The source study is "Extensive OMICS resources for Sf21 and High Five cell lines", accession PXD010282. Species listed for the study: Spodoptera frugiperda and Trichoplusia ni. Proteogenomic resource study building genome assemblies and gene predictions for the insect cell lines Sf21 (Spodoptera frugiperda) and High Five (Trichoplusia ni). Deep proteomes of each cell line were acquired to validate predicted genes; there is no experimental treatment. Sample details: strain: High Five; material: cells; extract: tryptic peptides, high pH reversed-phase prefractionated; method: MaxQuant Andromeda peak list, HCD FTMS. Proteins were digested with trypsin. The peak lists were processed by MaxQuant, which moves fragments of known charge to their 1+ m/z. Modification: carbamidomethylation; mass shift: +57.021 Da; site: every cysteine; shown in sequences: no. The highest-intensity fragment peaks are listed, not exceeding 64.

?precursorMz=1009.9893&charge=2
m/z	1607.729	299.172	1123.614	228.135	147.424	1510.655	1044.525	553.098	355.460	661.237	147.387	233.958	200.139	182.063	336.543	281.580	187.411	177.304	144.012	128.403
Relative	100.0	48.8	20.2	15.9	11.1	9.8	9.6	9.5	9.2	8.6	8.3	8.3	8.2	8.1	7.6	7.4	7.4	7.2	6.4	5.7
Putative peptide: QVAIPSYSESEYNQYLK
Confidence in the match: good
Next best: none
PTMs: none | Calculated mass: 2017.9633 Da | Error: +0.4 ppm | Bond coverage: 4 of 16 | Residues the ladder does not order: Q1-V2, S6-K17
Annotated peaks: 1510.655 y12, 1607.729 y13, 228.135 b2, 299.172 b3, 200.139 a2